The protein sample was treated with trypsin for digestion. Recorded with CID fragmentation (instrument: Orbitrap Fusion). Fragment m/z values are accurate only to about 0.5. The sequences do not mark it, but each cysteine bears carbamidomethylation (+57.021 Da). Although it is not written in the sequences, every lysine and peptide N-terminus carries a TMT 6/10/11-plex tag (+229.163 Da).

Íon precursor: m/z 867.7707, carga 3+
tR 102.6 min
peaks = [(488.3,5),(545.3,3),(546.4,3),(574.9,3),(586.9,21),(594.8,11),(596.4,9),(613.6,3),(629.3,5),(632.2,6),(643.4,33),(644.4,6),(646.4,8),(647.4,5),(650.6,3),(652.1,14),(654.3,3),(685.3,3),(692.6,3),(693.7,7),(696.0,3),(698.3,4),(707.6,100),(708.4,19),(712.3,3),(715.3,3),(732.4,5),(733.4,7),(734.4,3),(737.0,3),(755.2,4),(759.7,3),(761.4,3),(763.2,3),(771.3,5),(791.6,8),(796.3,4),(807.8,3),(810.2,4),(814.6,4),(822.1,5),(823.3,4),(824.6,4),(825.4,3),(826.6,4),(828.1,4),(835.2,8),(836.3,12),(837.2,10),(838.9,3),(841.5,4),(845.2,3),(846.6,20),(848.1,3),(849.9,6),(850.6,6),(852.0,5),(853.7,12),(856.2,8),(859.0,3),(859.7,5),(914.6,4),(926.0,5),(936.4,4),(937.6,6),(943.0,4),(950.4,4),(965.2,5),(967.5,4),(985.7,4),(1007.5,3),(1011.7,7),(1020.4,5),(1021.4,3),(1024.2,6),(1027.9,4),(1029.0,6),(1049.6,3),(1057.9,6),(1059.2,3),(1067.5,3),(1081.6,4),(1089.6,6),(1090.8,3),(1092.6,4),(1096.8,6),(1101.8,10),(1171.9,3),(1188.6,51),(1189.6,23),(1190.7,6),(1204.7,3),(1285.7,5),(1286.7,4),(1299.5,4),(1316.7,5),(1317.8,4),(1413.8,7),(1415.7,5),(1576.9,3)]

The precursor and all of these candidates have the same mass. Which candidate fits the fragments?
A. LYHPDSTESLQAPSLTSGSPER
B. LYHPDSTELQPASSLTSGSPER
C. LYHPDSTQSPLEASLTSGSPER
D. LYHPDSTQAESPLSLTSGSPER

Option: B; peptide: LYHPDSTELQPASSLTSGSPER.

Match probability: 99%
Identified fragments:
707.6  b10^2+
1188.6  y12
643.4  b3
1189.6  y12 iso1
586.9  b8^2+
846.6  y8
594.8  y12^2+
1413.8  b10
733.4  y7
644.4  b3 iso1
632.2  y6
1029.0  b17^2+
1285.7  b9
1316.7  y13
1317.8  y13 iso1
1286.7  b9 iso1
734.4  y7 iso1
546.4  y11^2+
545.3  y5